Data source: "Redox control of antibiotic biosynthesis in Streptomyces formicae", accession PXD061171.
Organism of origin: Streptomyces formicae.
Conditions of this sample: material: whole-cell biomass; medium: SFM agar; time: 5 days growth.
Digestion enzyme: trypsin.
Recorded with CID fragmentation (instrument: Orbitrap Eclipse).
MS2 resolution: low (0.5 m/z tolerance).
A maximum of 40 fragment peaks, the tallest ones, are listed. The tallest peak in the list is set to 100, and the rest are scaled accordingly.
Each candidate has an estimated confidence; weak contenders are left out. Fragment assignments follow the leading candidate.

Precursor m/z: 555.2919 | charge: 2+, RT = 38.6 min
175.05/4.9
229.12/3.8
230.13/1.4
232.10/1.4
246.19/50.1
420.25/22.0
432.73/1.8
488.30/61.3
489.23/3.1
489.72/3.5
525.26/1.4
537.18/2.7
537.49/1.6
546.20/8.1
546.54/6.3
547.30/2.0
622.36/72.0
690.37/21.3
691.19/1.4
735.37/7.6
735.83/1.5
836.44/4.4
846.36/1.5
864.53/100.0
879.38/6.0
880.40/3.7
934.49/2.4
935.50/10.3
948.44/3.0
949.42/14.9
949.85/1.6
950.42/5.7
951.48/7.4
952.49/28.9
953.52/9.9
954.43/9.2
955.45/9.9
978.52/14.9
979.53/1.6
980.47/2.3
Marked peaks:
175.05  y1
229.12  y2-NH3
246.19  y2
420.25  b1
488.30  y4
546.20  precursor-H2O^2
622.36  b3
690.37  y6
691.19  y6 M+1
735.37  b4
836.44  a5
864.53  b5
935.50  b6
Ranking:
1. [TMTpro]-DSDLEAR (99%)
Modified residues: a TMTpro tag on the N-terminus; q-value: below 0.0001; Protein match: DNA-directed RNA polymerase subunit beta' (rpoC, A0A291QEE4); Position in protein: 167-173; Neutral mass: 1108.569 Da; Stretches of unproven order: S2-D3